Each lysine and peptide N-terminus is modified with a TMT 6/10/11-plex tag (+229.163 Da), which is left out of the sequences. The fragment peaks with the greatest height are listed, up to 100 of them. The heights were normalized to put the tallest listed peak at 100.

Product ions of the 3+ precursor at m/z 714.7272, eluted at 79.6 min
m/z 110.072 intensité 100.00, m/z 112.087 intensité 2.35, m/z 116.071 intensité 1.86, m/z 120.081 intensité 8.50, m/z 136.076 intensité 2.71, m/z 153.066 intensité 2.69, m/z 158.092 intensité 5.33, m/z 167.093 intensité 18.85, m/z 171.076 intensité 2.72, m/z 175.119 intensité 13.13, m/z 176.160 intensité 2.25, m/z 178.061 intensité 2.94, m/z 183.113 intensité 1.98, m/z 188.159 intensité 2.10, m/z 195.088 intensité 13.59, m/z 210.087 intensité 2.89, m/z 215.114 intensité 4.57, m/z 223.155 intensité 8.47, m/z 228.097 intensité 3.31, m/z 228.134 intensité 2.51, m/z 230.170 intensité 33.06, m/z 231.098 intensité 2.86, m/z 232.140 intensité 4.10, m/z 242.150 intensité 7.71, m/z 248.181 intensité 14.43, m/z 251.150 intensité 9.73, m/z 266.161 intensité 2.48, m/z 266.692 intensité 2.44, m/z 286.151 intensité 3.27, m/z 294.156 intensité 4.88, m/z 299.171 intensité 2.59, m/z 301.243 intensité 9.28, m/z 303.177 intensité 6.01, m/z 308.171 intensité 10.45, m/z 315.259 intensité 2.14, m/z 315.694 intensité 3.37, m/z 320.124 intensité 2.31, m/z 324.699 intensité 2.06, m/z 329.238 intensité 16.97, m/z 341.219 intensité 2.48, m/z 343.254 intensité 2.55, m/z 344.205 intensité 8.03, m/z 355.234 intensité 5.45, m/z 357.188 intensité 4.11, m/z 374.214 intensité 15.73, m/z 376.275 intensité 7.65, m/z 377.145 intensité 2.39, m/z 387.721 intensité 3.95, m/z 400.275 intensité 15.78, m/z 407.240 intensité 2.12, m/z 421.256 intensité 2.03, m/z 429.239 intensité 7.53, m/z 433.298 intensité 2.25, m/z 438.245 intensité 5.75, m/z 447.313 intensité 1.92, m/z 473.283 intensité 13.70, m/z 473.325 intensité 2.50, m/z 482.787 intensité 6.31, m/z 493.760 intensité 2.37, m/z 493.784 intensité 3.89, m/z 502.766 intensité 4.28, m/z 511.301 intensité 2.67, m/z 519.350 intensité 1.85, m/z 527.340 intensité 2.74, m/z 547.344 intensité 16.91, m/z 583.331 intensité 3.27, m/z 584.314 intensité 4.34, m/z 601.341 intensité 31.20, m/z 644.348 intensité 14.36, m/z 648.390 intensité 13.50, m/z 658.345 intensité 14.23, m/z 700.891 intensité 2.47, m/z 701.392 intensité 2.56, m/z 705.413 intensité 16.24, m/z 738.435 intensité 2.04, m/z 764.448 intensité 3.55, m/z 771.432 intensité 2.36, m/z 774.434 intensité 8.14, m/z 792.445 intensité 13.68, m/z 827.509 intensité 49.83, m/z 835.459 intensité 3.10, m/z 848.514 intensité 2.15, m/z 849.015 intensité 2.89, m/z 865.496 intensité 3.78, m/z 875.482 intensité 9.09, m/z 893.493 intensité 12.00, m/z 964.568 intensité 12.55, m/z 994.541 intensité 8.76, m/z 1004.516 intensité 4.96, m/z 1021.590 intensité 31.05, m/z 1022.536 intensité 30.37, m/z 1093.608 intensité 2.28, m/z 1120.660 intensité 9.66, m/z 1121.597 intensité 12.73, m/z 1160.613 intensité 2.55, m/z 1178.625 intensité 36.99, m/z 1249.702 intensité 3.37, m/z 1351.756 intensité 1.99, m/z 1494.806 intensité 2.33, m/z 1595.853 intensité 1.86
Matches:
- VAFTGSTEVGHLIQVAAGR (99%)
Chemical formula: C92[13C]4H157N26[15N]O28
Calculated monoisotopic mass: 2141.1796 Da
Error: -9.2 ppm
Explained intensity: 83%
Backbone bonds with an ion: 17 of 18
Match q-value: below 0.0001
Protein match: Aldehyde dehydrogenase, mitochondrial (ALDH2, P12762)
Position in protein: 241-259
Measured neutral mass: 2141.160 Da
Order not shown by the fragments: none
Fragment assignments:
  110.07 imm H
  112.09 imm R-17
  120.08 imm F
  158.09 y1-17
  167.09 internal-GH-28
  175.12 y1
  195.09 internal-GH
  215.11 y2-17
  223.16 internal-HL-28
  228.13 internal-QV
  230.17 intact tag
  231.10 internal-TE
  232.14 y2
  242.15 internal-IQ
  251.15 internal-HL
  286.15 y3-17
  294.16 internal-VGH
  299.17 internal-QVA
  301.24 a1
  303.18 y3
  308.17 internal-GHL
  329.24 b1
  341.22 internal-IQV
  355.23 internal-LIQ
  357.19 y4-17
  374.21 y4
  400.28 b2
  407.24 internal-VGHL
  421.26 internal-GHLI
  473.28 y5
  482.79 y9^2
  511.30 y10^2
  519.35 a3
  547.34 b3
  584.31 y6-17
  601.34 y6
  648.39 b4
  658.35 b11^2
  705.41 b5
  764.45 a6
  771.43 b13^2
  774.43 b6-18
  792.45 b6
  827.51 y8
  835.46 b14^2
  865.50 a7
  875.48 b7-18
  893.49 b7
  964.57 y9
  994.54 a8
  1004.52 b8-18
  1021.59 y10
  1022.54 b8
  1093.61 a9
  1120.66 y11
  1121.60 b9
  1160.61 b10-18
  1178.63 b10
  1249.70 y12
  1494.81 y15
  1595.85 y16

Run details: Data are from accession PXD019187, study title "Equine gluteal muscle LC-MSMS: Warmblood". The biological source of the sample is Equus caballus. Conditions of this sample: strain: Warmblood; material: gluteus medius muscle; mixed groups: myofibrillar myopathy and control horses in one TMT10 set; extract: RIPA buffer protein extract, tryptic peptides. Protease used: trypsin. MS instrument: Q Exactive HF.